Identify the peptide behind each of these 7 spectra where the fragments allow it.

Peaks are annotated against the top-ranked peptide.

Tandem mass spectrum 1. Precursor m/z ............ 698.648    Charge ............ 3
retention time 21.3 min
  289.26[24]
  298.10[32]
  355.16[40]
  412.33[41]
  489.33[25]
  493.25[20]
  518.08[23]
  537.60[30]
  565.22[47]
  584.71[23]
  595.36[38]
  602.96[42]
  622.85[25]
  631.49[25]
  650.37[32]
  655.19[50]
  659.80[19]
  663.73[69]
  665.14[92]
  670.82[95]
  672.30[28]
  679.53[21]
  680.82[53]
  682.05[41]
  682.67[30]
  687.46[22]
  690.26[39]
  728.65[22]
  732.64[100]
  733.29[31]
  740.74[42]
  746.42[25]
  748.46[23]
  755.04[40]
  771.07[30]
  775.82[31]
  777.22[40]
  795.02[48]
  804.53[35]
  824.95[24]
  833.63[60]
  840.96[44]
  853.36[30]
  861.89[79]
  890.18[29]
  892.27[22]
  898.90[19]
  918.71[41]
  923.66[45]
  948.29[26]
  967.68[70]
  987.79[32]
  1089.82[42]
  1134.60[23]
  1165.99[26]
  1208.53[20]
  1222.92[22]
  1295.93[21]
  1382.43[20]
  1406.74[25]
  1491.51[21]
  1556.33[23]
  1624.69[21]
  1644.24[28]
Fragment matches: -
Proposed peptide: no peptide assigned

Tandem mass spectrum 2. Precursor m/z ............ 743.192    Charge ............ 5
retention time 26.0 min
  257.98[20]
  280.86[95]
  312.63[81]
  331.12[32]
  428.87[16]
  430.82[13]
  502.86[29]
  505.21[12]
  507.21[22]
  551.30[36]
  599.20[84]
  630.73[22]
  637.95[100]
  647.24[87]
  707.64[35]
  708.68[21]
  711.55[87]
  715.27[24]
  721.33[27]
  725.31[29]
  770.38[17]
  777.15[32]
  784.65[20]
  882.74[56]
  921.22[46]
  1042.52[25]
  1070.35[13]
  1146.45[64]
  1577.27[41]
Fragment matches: -
Proposed peptide: unknown

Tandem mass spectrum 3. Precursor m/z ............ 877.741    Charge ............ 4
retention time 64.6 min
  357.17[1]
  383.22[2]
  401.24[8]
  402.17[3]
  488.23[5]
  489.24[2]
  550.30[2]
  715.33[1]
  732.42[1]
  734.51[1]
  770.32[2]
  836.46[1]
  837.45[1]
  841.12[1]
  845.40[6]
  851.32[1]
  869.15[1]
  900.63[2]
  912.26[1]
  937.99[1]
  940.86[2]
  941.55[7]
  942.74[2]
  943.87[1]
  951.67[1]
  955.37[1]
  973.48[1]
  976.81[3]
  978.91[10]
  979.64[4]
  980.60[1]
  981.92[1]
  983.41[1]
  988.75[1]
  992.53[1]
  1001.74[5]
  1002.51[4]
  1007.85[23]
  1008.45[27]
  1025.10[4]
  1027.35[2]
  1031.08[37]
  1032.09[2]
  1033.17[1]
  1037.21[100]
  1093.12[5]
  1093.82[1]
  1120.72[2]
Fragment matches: -
Proposed peptide: no reliable match

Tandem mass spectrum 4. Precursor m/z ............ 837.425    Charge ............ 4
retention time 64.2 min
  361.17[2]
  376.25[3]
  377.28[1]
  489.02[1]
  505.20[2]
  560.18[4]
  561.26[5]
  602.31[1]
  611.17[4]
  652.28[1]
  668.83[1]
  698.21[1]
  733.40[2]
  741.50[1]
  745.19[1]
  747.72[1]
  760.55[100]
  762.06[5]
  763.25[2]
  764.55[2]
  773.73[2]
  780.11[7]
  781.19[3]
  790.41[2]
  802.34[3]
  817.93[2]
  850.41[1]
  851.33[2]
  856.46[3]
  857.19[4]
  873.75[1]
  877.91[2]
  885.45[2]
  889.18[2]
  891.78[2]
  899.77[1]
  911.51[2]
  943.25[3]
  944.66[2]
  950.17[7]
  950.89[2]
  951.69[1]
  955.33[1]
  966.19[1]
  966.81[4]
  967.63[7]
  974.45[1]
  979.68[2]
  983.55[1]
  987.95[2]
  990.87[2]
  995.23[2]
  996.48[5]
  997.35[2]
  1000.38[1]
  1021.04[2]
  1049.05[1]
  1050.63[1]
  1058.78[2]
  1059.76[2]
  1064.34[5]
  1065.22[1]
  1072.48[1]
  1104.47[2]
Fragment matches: -
Proposed peptide: unassigned

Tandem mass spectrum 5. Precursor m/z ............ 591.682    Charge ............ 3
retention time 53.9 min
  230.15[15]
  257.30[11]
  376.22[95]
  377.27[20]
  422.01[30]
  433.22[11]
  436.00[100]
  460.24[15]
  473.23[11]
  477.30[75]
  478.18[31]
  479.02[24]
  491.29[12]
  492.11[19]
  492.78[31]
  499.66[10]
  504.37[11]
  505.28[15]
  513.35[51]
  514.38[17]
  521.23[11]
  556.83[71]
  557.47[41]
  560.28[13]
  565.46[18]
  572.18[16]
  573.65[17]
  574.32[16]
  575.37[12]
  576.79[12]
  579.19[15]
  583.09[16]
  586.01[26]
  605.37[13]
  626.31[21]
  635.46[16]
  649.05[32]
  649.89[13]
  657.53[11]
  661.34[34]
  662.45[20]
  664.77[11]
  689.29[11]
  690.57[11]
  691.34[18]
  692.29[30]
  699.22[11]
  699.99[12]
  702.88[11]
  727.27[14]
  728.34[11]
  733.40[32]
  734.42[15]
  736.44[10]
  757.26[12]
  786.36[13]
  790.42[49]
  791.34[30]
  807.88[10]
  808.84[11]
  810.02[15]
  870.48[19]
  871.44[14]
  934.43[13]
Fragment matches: y2++ at 257.30, y1 at 376.22, y1 isotope at 377.27, y2 at 513.35, y2 isotope at 514.38, b8++ at 574.32, y3 at 626.31, y4 at 727.27, b5 at 786.36
Proposed peptide: (+229.16)-EVQEAFLTLHK(+229.16) (confidence 0.60); else (+229.16)-LFNEHIEALTK(+229.16) (confidence 0.15); else another sequence or form (confidence 0.25)

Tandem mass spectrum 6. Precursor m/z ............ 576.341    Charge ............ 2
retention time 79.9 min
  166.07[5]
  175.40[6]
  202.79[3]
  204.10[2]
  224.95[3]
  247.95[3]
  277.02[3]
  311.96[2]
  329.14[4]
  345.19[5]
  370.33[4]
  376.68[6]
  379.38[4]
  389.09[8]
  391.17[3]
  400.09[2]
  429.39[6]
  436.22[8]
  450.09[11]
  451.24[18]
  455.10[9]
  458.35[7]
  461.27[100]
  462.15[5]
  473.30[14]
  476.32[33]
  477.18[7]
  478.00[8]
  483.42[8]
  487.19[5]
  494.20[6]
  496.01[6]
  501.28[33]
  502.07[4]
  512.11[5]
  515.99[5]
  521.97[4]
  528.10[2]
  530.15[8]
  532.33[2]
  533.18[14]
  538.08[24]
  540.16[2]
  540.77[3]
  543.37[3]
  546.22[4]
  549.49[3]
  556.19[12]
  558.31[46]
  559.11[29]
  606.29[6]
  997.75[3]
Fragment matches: -
Proposed peptide: none found

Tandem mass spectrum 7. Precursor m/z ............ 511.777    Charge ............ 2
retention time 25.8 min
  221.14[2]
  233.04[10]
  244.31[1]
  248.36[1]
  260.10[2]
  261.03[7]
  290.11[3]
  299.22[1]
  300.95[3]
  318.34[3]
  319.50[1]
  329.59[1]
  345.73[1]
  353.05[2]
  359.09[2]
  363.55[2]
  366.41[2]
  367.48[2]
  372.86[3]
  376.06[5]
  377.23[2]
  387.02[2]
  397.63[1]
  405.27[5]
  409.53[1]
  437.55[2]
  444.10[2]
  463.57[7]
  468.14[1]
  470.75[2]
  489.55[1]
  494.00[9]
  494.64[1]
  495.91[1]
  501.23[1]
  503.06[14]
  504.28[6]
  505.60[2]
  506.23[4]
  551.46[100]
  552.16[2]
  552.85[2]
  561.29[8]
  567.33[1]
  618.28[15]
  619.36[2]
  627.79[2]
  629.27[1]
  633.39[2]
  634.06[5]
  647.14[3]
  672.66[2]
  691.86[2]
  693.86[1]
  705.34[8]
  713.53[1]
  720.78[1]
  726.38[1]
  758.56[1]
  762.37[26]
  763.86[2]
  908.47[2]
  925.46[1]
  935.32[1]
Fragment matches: -
Proposed peptide: no peptide assigned

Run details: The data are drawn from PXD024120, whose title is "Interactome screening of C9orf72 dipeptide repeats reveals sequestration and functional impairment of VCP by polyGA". Sample organism: Homo sapiens. The study maps the proximity interactomes of the five C9orf72 dipeptide repeat proteins (polyGA, polyGR, polyPR, polyPA, polyGP; 125 repeats) fused to BioID2 and overexpressed in HEK293T cells, compared with BioID2 alone. Biotinylated proteins were pulled down with streptavidin and quantified in triplicate by TMT multiplexing, and the polyGA–VCP interaction was followed up. The proteins underwent trypsin digestion. MS/MS on Orbitrap Fusion Lumos, fragmentation by CID. The fragment scans are low resolution (about ±0.5 m/z).